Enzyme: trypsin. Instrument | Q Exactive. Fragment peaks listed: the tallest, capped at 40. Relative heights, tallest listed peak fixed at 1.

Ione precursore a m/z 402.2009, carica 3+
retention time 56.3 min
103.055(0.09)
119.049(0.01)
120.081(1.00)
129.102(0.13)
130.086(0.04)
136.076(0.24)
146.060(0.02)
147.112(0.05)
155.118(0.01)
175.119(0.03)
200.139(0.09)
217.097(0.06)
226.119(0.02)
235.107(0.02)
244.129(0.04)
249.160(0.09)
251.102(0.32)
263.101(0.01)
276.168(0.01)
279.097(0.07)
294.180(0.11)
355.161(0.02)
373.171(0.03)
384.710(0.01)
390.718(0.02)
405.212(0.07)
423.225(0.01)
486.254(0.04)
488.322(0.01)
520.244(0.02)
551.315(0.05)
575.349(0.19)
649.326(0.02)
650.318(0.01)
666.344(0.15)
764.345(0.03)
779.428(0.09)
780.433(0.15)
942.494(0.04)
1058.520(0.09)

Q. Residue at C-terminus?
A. It is lysine (K).

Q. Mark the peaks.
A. 147.112 y1 +K, 294.180 y2 +F, 423.225 y3 +E, 551.315 y4 +K, 276.168 y4 2+, 666.344 y5 +D, 779.428 y6 +I, 942.494 y7 +Y, 263.101 b2 +FD, 129.102 y1-H2O, 130.086 y1-NH3, 405.212 y3-H2O, 649.326 y5-NH3, 235.107 a2, 244.129 int(DK), 251.102 int(DY-CO), 279.097 int(DY), 355.161 int(DKE-H2O), 373.171 int(DKE), 486.254 int(IDKE), 120.081 F immonium, 136.076 Y immonium

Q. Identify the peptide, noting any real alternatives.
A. FDYIDKEFK
Certainty: 0.99
Next best: none close

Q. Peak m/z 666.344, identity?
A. m/z 666.344 = y5; the last 5 residues (DKEFK), charge 1+.